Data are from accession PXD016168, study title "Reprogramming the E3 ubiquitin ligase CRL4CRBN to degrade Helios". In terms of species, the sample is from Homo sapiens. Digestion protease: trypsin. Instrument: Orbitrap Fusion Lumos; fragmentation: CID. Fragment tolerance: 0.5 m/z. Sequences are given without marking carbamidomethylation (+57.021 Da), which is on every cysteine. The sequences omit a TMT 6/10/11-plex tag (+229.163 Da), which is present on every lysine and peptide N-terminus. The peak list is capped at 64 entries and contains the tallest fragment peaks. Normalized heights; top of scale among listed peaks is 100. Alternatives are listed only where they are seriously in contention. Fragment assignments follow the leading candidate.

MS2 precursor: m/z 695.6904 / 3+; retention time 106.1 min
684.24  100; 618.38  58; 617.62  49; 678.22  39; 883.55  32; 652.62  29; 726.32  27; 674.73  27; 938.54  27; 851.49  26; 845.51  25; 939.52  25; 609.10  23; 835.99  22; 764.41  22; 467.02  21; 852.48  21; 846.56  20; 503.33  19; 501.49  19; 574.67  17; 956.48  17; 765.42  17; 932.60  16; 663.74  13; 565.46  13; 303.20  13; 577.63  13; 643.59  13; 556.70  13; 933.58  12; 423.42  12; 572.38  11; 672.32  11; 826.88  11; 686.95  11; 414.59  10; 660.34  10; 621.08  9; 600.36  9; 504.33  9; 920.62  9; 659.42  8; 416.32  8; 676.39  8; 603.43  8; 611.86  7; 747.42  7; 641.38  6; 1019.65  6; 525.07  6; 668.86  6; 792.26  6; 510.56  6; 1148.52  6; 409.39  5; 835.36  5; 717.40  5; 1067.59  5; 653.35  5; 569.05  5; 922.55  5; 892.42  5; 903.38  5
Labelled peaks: 303.20 y(2)+ +QR, 416.32 y(3)+ +L, 503.33 y(4)+ +S, 764.41 y(6)+ +FN, 851.49 y(7)+ +S, 938.54 y(8)+ +S, 577.63 y(10)++ +SQ, 621.08 y(11)++ +S, 572.38 b(3)+ +LTQ, 659.42 b(4)+ +S, 845.51 b(5)+ +W, 932.60 b(6)+ +S, 1019.65 b(7)+ +S, 574.67 b(8)++ +Q, 835.36 b(13)++, 956.48 b(15)++ +LQ, 600.36 y(5)-NH3+, 747.42 y(6)-NH3+, 611.86 y(11)-H2O++, 641.38 b(4)-H2O+, 565.46 b(8)-H2O++, 609.10 b(9)-H2O++, 652.62 b(10)-H2O++, 617.62 b(9)++ or y(5)+, 933.58 b(6)+ isotope
Ranking:
* LTQSWSSQSSFNSLQR [near certain, 99%]
Chemical formula: C87[13C]4H142N25[15N]O30 | Error: +0.2 ppm | Taxon: Homo sapiens | Precursor neutral mass: 2084.049 Da